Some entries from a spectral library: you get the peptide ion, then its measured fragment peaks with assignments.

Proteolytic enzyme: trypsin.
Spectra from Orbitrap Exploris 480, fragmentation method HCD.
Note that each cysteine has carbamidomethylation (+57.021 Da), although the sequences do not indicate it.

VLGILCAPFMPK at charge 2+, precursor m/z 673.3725
110.07 [55]; 120.08 [419] <F immonium>; 129.10 [270] <y1-H2O>; 130.09 [74] <y1-NH3>
136.08 [145]; 143.12 [295] <int. LG-CO>; 147.11 [150] <y1>; 169.13 [62]
171.11 [161] <int. LG>; 175.12 [73]; 185.16 [999] <a2>; 186.12 [86]
197.13 [54]; 199.18 [60]; 201.12 [59]; 213.16 [551] <b2>
217.13 [61] <int. PF-CO>; 226.16 [79] <y2-H2O>; 228.13 [52]; 229.12 [54]
233.17 [84]; 244.17 [532] <y2>; 245.13 [159] <int. PF>; 262.16 [47]
270.18 [774] <b3>; 274.12 [56] <int. LC>; 284.20 [243] <int. LGI>; 292.13 [50]
316.17 [58] <int. APF>; 318.18 [59]; 345.16 [62] <int. LCA>; 355.27 [261] <a4>
375.21 [186] <y3>; 376.17 [138] <int. PFM>; 383.27 [120] <b4>; 397.28 [44] <int. LGIL>
441.20 [61]; 447.21 [57] <int. APFM>; 476.20 [116] <int. CAPF>; 515.26 [61]
520.28 [108]; 531.24 [63]; 589.28 [45]; 607.24 [112]
619.33 [602] <y5>; 644.32 [45]; 681.30 [44]; 690.36 [286] <y6>
720.32 [124]; 813.50 [49]; 815.50 [44]; 850.39 [521] <y7>
867.53 [54]; 890.42 [69]; 915.53 [78]; 931.53 [53]
942.50 [83]; 963.48 [666] <y8>; 1039.56 [105]; 1055.68 [48]
1076.56 [62] <y9>; 1086.62 [57]; 1133.58 [574] <y10>; 1246.67 [43] <y11>
P(correct): 99%

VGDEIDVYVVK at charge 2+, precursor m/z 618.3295
110.07 [158]; 120.08 [173]; 127.05 [75]; 129.10 [630] <a2>
130.09 [215] <y1-NH3>; 136.08 [295] <Y immonium>; 147.11 [466] <y1>; 157.10 [547] <b2>
173.06 [201] <int. GD>; 175.12 [96]; 197.13 [88]; 200.14 [91]
201.12 [72] <int. ID-CO>; 215.14 [79] <int. EI-CO>; 217.08 [213] <int. DE-CO>; 229.12 [93] <int. ID>
235.14 [77] <int. VY-CO>; 243.13 [89] <int. EI>; 244.13 [151] <a3>; 244.17 [74]
245.08 [428] <int. DE>; 246.18 [468] <y2>; 263.14 [229] <int. VY>; 272.12 [589] <b3>
301.15 [74]; 302.10 [373] <int. GDE>; 328.19 [113] <int. IDV>; 338.13 [88]
345.25 [352] <y3>; 355.16 [80]; 358.16 [148] <int. DEI>; 362.21 [134] <int. VYV>
373.17 [224] <a4>; 378.17 [441] <int. DVY>; 383.16 [103] <b4-H2O>; 401.17 [295] <b4>
415.18 [104] <int. GDEI>; 439.22 [72]; 457.23 [92] <int. EIDV>; 473.19 [105] <int. DEID>
477.23 [409] <int. DVYV>; 486.25 [127]; 491.25 [134] <int. IDVY>; 508.31 [624] <y4>
530.20 [99]; 572.26 [113]; 576.30 [77]; 590.32 [123]
607.38 [392] <y5>; 620.29 [89]; 629.28 [232] <b6>; 643.32 [93]
699.40 [76]; 722.41 [999] <y6>; 728.34 [70] <b7>; 735.32 [105]
792.34 [202]; 835.49 [666] <y7>; 891.41 [168] <b8>; 946.53 [91] <y8-H2O>
964.54 [295] <y8>; 1079.56 [317] <y9>; 1118.58 [77] <y10-H2O>; 1136.58 [971] <y10>
P(correct): 99%

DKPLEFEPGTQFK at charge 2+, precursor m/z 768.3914
110.07 [450]; 120.08 [296] <F immonium>; 127.09 [45] <int. PG-CO>; 129.10 [999] <y1-H2O>
130.09 [159] <y1-NH3>; 136.08 [198]; 145.10 [94]; 147.11 [265] <y1>
155.08 [57] <int. PG>; 159.09 [51]; 173.09 [88]; 173.13 [117]
175.12 [122]; 183.15 [402] <int. PL-CO>; 184.11 [62]; 187.14 [52]
200.14 [195]; 201.12 [82]; 209.09 [150]; 211.14 [257] <int. PL>
215.14 [59] <int. LE-CO>; 226.12 [312] <b2-H2O>; 227.10 [79] <b2-NH3>; 228.13 [182]
243.13 [59] <int. LE>; 244.09 [44]; 244.13 [105] <b2>; 244.17 [74]
254.15 [95]; 276.17 [63] <y2-H2O>; 280.17 [49]; 285.14 [73]
294.18 [199] <y2>; 340.19 [243] <int. PLE>; 341.22 [70]; 365.22 [48]
384.19 [73] <int. PGTQ>; 415.21 [108]; 422.24 [45] <y3>; 443.20 [148]
463.18 [112]; 487.26 [76] <int. PLEF>; 531.26 [61] <int. PGTQF>; 562.28 [71]
590.27 [118]; 616.30 [144] <int. PLEFE>; 646.83 [264] <y11++>; 659.35 [68] <y6-H2O>
677.36 [951] <y6>; 788.39 [111] <y7-H2O>; 806.40 [133] <y7>; 859.42 [63] <b7>
914.39 [51]; 950.47 [60]; 951.48 [95]; 953.47 [311] <y8>
1017.39 [84]; 1050.61 [47]; 1064.51 [86] <y9-H2O>; 1082.51 [391] <y9>
1128.48 [67]; 1193.63 [50]; 1195.60 [210] <y10>; 1292.65 [397] <y11>
P(correct): 99%

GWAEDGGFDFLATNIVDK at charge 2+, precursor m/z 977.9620
110.07 [224]; 115.09 [86]; 120.08 [350] <F immonium>; 129.10 [269] <y1-H2O>
130.07 [240]; 130.09 [154] <y1-NH3>; 132.08 [279]; 136.08 [971]
147.11 [303] <y1>; 155.08 [622] <int. AT-H2O>; 159.09 [191] <W immonium>; 169.13 [323]
173.09 [91] <int. AT>; 175.12 [74]; 185.13 [83] <int. LA>; 187.09 [138]
198.09 [227] <int. TN-H2O>; 199.18 [85]; 200.14 [73]; 201.09 [209] <int. AE>
201.12 [890]; 211.14 [70]; 215.14 [75]; 216.10 [70] <int. TN>
216.11 [354] <a2>; 217.14 [205]; 226.12 [400]; 226.16 [126]
227.10 [68]; 227.18 [86]; 229.12 [292]; 244.11 [999] <b2>
245.13 [78]; 254.15 [286]; 262.14 [419] <y2>; 274.10 [98]
315.15 [326] <b3>; 316.11 [114] <int. AED>; 325.19 [227]; 358.16 [70]
361.21 [257] <y3>; 396.22 [160]; 400.22 [95] <int. LATN>; 474.29 [145] <y4>
495.29 [95]; 504.27 [67]; 588.34 [198] <y5>; 626.69 [76]
645.68 [79]; 689.38 [349] <y6>; 760.42 [528] <y7>; 833.29 [89]
860.43 [306]; 873.50 [260] <y8>; 959.47 [187]; 1020.58 [231] <y9>
1135.60 [285] <y10>; 1203.59 [417]; 1252.38 [68]; 1282.67 [114] <y11>
1339.69 [112] <y12>; 1350.66 [113]; 1396.71 [219] <y13>; 1511.74 [175] <y14>
P(correct): 99%

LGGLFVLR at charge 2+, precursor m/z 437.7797
120.08 [64] <F immonium>; 143.12 [159] <a2>; 158.09 [17] <y1-NH3>; 171.11 [201] <b2>
175.12 [148] <y1>; 183.11 [11]; 185.17 [11] <int. VL-CO>; 200.14 [22] <a3>
213.16 [12] <int. VL>; 219.15 [18] <int. FV-CO>; 228.13 [234] <b3>; 233.16 [13] <int. LF-CO>
247.14 [22] <int. FV>; 261.16 [12] <int. LF>; 271.18 [59] <y2-NH3>; 288.20 [61] <y2>
313.22 [75] <a4>; 318.18 [29] <int. GLF>; 341.22 [12] <b4>; 347.21 [21]
370.24 [27] <y3-NH3>; 375.20 [47] <int. GGLF>; 387.27 [132] <y3>; 417.25 [10] <int. GLFV>
446.28 [23]; 474.27 [32]; 517.31 [28] <y4-NH3>; 534.34 [460] <y4>
587.35 [10] <b6>; 647.42 [77] <y5>; 704.44 [370] <y6>; 744.44 [25] <y7-NH3>
761.47 [999] <y7>; 771.45 [13]
P(correct): 99%

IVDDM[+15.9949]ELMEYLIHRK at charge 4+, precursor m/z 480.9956
110.07 [79] <H immonium>; 120.08 [999]; 129.10 [135] <y1-H2O>; 130.09 [58] <y1-NH3>
136.08 [166] <Y immonium>; 143.12 [260]; 147.11 [123] <y1>; 169.13 [37]
171.11 [75]; 173.09 [48]; 175.12 [92]; 183.11 [55]
185.16 [209] <a2>; 201.12 [207]; 213.16 [101] <b2>; 215.14 [37]
228.13 [88]; 229.12 [194]; 233.10 [47]; 233.17 [518]
261.09 [82]; 261.16 [219]; 312.18 [75]; 317.22 [59]
330.16 [37]; 339.14 [53]; 378.10 [41] <int. DDM[+15.9949]>; 383.19 [37]
415.26 [57] <y6++>; 424.15 [46] <int. MEY>; 440.27 [159] <y3>; 441.22 [56]
443.21 [60] <b4>; 454.28 [99]; 470.77 [45] <y7-H2O++>; 472.32 [59]
477.29 [69]; 532.81 [78]; 541.81 [58]; 545.30 [158] <y8++>
553.36 [169] <y4>; 555.32 [191]; 582.34 [42]; 588.29 [105]
591.35 [89]; 601.37 [72]; 601.84 [40] <y9++>; 631.35 [69]
649.39 [55]; 666.44 [100] <y5>; 668.41 [253]; 719.29 [43] <b6>
720.43 [47]; 735.36 [154]; 781.49 [190]; 791.47 [154]
829.50 [115] <y6>; 830.52 [48]; 849.40 [80]; 852.53 [147]
860.37 [40]; 953.58 [264]; 958.55 [67] <y7>; 1082.62 [110]
P(correct): 99%